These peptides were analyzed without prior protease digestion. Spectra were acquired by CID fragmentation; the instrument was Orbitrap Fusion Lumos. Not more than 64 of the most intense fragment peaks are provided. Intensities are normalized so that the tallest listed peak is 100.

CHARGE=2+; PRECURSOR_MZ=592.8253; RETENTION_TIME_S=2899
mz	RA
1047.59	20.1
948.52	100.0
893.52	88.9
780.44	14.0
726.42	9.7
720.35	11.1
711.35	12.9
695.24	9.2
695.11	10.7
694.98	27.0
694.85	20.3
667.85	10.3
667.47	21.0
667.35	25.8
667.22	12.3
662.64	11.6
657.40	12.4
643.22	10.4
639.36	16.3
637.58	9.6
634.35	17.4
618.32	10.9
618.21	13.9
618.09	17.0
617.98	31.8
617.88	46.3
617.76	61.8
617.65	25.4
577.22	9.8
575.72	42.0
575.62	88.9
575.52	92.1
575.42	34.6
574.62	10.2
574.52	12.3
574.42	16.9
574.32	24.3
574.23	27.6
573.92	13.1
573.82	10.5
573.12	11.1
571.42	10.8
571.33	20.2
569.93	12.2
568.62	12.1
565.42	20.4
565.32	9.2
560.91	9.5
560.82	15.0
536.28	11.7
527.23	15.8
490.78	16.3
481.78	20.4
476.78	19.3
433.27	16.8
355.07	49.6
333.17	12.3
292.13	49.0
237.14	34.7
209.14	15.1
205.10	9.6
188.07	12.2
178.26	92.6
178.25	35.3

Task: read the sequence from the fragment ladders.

Since the precursor at m/z 592.8253 has charge 2+, its neutral mass is 1183.636 Da.

The y series is read from the C-terminus and starts from water plus a proton (19.018):
y1 205.10: +186.08 = W
y2 292.13: +87.03 = S
y? 948.52: +656.39 = unidentified residues
y? 1047.59: +99.07 = V
From: last y ion; to: whole peptide (MH+); difference: 137.05 = H

Stepping through the b ions from the N-terminus, beginning from a proton (1.007):
b2 237.14: +236.13 = a gap that could be H + V
b? 667.35: +430.21 = unidentified residues
b? 780.44: +113.09 = L/I
b? 893.52: +113.08 = L/I
From the last b ion up to MH+ less water: 273.11 = a gap that could be S + W

These singly charged ions give only part of the sequence: HV<gap 430.21>LLSW. I and L are not distinguished.

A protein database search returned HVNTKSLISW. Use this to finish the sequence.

430.21 Da is NTKS, whose residues add up to 430.218.
Calculated mass 1183.635 Da; observed 1183.636 Da.

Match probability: 99%
Annotated peaks: 948.52 [y8]; 893.52 [b8]; 292.13 [y2]; 237.14 [b2]; 667.35 [b6]; 481.78 [b9-H2O 2+]; 1047.59 [y9]; 490.78 [b9 2+]; 639.36 [a6]; 209.14 [a2]; 780.44 [b7]; 333.17 [b3-H2O]; 205.10 [y1]